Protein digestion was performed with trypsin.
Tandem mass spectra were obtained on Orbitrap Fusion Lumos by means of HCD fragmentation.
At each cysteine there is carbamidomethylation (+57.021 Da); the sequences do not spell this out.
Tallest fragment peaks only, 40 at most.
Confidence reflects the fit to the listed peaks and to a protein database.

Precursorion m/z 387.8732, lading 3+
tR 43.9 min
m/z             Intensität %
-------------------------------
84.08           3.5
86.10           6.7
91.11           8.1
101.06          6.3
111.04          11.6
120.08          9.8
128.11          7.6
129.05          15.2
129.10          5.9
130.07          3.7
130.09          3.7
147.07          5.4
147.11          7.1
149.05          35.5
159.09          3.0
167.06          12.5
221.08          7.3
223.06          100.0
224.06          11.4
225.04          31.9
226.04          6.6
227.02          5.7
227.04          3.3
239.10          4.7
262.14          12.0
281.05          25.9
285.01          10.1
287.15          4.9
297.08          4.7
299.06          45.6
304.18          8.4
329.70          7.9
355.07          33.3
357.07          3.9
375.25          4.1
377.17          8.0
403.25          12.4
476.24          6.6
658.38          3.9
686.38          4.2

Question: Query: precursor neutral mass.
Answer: The calculation (m/z − 1.00728) × 3 returns 1160.598 Da.

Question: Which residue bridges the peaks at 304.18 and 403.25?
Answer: The gap amounts to 99.07; the matching residue is valine (V) at residue mass 99.07.

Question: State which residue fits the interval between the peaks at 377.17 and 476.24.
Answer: The gap amounts to 99.07; the matching residue is valine (V) at residue mass 99.07.

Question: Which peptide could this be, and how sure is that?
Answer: FRVPWVDDK
Estimated confidence: confident, 99%

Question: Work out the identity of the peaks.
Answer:
mz,ion
403.25,b3
262.14,y2
120.08,imm(F)
304.18,b2
377.17,y3
147.11,y1
476.24,y4
129.10,y1-18
287.15,b2-17
686.38,b5
375.25,a3
658.38,a5
130.09,y1-17
84.08,imm(K-17)
159.09,imm(W)

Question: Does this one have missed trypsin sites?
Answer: 1 missed, following R2.